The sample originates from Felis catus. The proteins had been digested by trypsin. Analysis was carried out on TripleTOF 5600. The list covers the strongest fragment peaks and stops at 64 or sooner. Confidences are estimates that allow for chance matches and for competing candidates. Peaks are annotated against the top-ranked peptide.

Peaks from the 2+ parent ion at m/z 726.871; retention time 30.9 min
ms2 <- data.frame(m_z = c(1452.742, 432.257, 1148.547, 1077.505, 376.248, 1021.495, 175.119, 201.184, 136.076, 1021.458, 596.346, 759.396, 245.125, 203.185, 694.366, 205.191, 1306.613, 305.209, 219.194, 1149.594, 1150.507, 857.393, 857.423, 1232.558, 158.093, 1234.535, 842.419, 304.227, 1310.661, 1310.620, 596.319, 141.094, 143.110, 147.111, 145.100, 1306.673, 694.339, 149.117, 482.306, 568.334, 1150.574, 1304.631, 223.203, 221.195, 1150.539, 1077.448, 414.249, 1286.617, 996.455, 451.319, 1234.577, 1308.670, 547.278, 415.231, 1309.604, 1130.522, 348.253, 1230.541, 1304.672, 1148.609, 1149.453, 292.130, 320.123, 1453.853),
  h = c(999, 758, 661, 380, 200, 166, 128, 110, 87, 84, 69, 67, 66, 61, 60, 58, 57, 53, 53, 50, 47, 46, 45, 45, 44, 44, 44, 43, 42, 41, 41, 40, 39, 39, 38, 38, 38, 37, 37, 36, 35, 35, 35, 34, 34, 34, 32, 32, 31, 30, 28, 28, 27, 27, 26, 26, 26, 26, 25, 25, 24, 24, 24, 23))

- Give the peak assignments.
  175.119 y1
432.257 y4
547.278 y5
694.339 y6
857.423 y7
1077.505 y9
376.248 b1
596.346 b3
759.396 b4
1021.495 b6
158.093 y1-17
245.125 y2-17
414.249 y4-18
415.231 y4-17
348.253 a1
568.334 a3
1452.742 prec
320.123 internal FDG
136.076 imm(Y)

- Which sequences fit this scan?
  [iTRAQ8plex]-AGYYFDGISR 99%

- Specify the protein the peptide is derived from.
  Fibulin-1 (FBLN1, A0ABI7Y0U6), residues 388 to 397.

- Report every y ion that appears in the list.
  y1, y4, y5, y6, y7 and y9.

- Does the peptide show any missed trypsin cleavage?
  None.